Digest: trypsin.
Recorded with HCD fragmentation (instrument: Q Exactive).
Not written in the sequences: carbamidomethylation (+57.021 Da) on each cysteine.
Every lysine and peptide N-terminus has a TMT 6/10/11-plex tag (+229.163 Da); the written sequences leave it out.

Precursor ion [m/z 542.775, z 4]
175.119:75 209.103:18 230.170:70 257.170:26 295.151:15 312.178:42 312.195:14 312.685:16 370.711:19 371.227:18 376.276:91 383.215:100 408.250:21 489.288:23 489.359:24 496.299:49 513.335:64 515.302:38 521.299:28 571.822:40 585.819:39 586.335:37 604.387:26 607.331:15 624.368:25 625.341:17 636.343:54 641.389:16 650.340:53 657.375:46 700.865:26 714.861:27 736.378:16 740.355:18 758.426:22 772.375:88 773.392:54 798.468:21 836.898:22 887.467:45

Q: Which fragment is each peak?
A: 175.119: y1 +R, 312.178: y2 +H, 383.215: y3 +A, 496.299: y4 +L, 625.341: y5 +E, 489.288: b3 +ATS, 408.250: b6²⁺ +LGR, 521.299: b8²⁺ +PE, 585.819: b9²⁺ +E, 650.340: b10²⁺ +E, 714.861: b11²⁺ +E, 772.375: b12²⁺ +D, 836.898: b13²⁺ +E, 295.151: y2-NH3, 607.331: y5-H2O, 798.468: b6-NH3, 209.103: int AH, 230.170: whole tag

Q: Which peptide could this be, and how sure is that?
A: ATSLGRPEEEEDELAHR 0.99

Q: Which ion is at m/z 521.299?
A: The peak at m/z 521.299 belongs to b8²⁺, i.e. the first 8 residues (ATSLGRPE), charge 2+.

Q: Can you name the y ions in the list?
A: y1, y2, y3, y4 and y5.

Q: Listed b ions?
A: b3, b6, b8, b9, b10, b11, b12 and b13.